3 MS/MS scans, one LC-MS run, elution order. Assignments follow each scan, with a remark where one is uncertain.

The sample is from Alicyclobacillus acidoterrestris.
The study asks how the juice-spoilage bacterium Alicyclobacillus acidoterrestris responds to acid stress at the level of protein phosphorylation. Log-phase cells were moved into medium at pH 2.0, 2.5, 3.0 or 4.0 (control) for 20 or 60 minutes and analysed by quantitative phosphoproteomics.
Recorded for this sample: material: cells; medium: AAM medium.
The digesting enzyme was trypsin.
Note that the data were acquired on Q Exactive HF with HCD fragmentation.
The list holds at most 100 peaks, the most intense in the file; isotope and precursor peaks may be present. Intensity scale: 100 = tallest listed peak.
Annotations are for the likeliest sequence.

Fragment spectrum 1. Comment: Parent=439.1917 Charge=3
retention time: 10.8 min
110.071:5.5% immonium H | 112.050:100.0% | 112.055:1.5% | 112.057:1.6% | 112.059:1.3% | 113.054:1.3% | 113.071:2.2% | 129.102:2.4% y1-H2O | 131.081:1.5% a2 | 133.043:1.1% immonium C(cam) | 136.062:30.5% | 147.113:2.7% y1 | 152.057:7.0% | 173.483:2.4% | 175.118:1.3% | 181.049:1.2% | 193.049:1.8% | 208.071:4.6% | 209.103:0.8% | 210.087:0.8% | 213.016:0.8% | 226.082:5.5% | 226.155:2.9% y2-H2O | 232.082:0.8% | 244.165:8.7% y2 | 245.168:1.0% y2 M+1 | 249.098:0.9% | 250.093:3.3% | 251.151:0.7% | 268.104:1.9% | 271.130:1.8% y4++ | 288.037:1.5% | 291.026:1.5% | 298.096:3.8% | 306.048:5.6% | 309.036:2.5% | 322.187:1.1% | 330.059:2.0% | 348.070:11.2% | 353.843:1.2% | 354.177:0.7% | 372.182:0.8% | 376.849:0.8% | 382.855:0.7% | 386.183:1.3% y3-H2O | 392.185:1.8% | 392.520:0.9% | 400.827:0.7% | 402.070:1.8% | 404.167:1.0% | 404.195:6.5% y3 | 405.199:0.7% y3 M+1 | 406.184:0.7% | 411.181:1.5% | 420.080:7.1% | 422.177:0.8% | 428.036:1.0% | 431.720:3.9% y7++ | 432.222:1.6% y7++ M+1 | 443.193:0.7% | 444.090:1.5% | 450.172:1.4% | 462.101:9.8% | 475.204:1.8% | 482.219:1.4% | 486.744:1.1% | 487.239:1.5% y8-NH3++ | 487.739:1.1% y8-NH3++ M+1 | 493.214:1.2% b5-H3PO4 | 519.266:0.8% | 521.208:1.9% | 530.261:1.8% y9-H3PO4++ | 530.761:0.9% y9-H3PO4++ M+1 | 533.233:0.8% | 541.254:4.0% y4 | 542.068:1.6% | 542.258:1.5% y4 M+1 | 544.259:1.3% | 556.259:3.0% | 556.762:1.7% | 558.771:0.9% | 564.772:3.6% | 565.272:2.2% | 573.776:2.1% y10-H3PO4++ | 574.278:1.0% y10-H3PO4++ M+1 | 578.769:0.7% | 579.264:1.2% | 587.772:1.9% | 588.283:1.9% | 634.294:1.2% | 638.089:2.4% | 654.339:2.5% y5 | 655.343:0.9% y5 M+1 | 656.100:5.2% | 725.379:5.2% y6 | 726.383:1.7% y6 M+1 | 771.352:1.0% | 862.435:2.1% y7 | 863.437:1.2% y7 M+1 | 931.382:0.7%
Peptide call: ASS(ph)QHAIHC(cam)PK
Reliability: 90%
Next best: AS(ph)SQHAIHC(cam)PK (10%)
The site of the modification is ambiguous.
Modifications: phosphorylation on S3 and carbamidomethylation on C9
Error: -0.6 ppm
Matched intensity: 20%
Bond coverage: 7 of 10
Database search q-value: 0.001
Precursor neutral mass: 1314.553 Da
Stretches of unproven order: A1-Q4

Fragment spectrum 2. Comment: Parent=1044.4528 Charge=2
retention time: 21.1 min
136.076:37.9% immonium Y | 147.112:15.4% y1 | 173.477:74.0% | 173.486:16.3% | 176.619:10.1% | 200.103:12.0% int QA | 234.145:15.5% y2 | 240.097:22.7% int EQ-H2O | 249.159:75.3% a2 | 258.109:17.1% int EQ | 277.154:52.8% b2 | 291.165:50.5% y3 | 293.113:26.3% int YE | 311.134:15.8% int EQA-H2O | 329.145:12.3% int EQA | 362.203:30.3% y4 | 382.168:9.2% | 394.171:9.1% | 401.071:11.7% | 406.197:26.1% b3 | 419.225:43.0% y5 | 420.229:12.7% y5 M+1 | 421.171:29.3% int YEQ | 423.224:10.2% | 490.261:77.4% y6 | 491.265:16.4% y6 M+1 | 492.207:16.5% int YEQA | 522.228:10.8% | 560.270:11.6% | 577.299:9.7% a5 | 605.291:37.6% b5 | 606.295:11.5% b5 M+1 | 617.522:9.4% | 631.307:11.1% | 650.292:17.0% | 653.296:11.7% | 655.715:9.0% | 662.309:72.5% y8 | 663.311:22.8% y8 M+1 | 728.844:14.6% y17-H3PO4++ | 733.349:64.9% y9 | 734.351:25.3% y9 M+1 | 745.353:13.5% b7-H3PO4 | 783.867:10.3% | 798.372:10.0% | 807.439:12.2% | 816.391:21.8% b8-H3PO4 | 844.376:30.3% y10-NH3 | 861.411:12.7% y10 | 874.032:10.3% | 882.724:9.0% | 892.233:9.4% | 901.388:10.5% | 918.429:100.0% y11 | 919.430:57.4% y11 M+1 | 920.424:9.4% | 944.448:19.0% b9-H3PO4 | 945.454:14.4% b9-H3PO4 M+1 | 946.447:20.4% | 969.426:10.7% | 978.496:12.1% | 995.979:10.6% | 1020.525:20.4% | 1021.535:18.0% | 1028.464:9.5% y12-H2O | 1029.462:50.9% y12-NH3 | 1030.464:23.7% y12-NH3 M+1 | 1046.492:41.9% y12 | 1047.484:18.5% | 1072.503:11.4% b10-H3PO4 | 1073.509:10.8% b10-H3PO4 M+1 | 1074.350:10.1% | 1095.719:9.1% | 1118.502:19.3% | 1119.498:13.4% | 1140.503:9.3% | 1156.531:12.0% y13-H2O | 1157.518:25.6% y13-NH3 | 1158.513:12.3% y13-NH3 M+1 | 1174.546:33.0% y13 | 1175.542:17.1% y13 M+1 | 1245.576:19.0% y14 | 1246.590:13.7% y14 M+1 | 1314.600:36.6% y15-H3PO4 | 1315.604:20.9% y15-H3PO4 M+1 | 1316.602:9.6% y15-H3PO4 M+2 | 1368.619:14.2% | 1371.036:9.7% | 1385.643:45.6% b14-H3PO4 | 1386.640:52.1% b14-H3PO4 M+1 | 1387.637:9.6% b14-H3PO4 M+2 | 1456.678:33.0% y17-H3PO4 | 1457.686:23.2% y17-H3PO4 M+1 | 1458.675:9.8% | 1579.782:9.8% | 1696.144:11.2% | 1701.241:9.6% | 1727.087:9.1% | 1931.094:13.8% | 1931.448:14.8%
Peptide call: LYEQAAS(ph)AQQGQAGDAGAGSK
Reliability: 99%
Next best: nothing close
Modifications: phosphorylation on S7
Error: -2.2 ppm
Matched intensity: 74%
Bond coverage: 16 of 20
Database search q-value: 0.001
Precursor neutral mass: 2086.891 Da
Stretches of unproven order: L1-Y2, Q4-A5, A6-S7, G14-D15

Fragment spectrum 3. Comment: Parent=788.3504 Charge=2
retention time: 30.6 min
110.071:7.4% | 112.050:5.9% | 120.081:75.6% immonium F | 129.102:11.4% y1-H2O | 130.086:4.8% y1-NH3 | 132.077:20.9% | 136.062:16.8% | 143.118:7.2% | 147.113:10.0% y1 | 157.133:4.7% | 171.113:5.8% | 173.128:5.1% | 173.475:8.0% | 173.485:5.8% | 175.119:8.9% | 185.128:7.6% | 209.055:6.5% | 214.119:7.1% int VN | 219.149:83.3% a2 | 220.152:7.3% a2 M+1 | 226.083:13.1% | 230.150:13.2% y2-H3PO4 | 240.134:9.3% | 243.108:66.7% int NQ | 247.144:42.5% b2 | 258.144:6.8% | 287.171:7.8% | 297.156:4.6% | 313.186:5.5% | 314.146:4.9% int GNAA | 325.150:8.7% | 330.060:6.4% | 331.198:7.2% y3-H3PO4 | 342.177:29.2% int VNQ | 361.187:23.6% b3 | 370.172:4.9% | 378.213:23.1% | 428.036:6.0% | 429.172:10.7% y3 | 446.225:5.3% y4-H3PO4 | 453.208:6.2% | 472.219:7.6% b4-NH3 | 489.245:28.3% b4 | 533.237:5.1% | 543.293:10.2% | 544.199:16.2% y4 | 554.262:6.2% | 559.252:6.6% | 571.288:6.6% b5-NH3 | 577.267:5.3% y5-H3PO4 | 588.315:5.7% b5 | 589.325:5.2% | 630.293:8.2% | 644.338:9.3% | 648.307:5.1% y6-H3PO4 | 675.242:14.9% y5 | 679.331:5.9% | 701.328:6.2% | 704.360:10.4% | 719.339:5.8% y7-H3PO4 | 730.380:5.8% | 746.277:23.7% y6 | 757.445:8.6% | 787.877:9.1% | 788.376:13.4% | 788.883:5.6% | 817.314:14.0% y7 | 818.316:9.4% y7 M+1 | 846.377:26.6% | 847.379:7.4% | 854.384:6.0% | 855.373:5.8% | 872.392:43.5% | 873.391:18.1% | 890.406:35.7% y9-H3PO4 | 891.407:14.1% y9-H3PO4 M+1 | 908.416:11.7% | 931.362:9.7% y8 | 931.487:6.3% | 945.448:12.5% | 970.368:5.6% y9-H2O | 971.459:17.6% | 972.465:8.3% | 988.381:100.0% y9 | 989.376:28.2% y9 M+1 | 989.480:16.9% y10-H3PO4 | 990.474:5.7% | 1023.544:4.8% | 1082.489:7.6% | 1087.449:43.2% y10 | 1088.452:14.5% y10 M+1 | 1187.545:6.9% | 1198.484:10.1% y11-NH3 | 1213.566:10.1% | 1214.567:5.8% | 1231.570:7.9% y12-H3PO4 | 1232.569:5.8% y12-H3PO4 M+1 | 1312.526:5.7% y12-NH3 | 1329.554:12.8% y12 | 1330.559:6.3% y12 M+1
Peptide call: FVNQVGNAAMDTT(ph)K
Reliability: 80%
Next best: FVNQVGNAAMDT(ph)TK (15%)
The site of the modification is ambiguous.
Precursor neutral mass: 1574.686 Da